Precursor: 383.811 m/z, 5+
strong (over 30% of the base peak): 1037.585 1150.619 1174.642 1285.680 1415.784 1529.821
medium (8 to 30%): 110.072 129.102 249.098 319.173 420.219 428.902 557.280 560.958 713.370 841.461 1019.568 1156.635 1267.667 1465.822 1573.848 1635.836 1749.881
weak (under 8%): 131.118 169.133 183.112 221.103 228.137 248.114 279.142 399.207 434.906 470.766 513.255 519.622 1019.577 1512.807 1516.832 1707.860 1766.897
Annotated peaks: 319.173 [y3 +GSR], 420.219 [y4 +T], 557.280 [y5 +H], 279.142 [y5^2], 713.370 [y7 +GV], 841.461 [y8 +K], 470.766 [y9^2 +V], 1037.585 [y10 +P], 1174.642 [y11 +H], 434.906 [y12^3 +Q], 1415.784 [y13 +L], 1516.832 [y14 +T], 1573.848 [y15 +G], 228.137 [b2 +LN], 1019.577 [y10-18], 1156.635 [y11-18], 1285.680 [y12-17], 110.072 [imm H]
Rank 1: LNNGTLQHPVKGVHTGSR - confident, 99%
Calculated monoisotopic mass: 1914.0184 Da | Intensity explained: 58% | Protein's organism: Escherichia coli | Neutral mass: 1914.019 Da | Peptide ends: one end was not made by the enzyme | Order not shown by the fragments: L1-N2, G12-V13, G16-R18

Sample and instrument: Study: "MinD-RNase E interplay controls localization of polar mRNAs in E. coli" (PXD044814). The sample was obtained from Escherichia coli. The sample: strain: chi1488 (minicell-producing); material: minicells (cell poles); extract: anti-GFP pull-down of MS2-GFP-bound RNA, on-bead tryptic digest. Cleaved with trypsin. The mass spectrometer used for acquisition was Q Exactive Plus. Charge deconvolution was applied to those fragments whose charge was readable.